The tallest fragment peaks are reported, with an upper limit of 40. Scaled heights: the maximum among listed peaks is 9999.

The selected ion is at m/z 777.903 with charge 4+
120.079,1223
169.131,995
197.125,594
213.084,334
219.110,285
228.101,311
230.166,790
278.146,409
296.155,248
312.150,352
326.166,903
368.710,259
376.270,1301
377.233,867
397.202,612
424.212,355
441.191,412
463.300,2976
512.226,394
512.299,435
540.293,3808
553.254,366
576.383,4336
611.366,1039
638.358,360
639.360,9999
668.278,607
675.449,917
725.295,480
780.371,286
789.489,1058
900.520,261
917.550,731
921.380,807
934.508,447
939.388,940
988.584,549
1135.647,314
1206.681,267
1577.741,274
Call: [TMT6plex]-FYVPPTQEDGVDPVEAFAQNVLSK[TMT6plex], probability 99%
Elemental formula: C137[13C]8H220N30[15N]2O43 | Bonds covered: 14 of 23 | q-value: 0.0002 | Source protein: FACT complex subunit SSRP1 (Ssrp1, Q08943) | Species: Mus musculus
Matched peaks: [(120.079, "imm. F"), (169.131, "VP-CO internal"), (197.125, "VP internal"), (213.084, "DP internal"), (219.110, "AF internal"), (230.166, "tag ion"), (278.146, "PPT-H2O internal"), (296.155, "PPT internal"), (312.150, "VDP internal"), (326.166, "PVE internal"), (376.270, "y1"), (377.233, "b1"), (397.202, "PVEA internal"), (424.212, "PPTQ internal"), (441.191, "DPVE internal"), (463.300, "y2"), (512.299, "a2"), (540.293, "b2"), (553.254, "PPTQE internal"), (576.383, "y3"), (611.366, "a3"), (639.360, "b3"), (668.278, "PPTQED internal"), (675.449, "y4"), (789.489, "y5"), (900.520, "y6-NH3"), (917.550, "y6"), (934.508, "b6"), (988.584, "y7"), (1135.647, "y8"), (1206.681, "y9"), (1577.741, "b12")]

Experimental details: Sample species: Mus musculus. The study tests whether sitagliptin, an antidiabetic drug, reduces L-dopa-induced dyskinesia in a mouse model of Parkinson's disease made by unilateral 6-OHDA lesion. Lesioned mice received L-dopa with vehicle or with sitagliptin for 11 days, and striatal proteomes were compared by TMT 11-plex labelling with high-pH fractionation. Proteins were digested with trypsin. Instrument: Orbitrap Exploris 240 (fragmentation by HCD).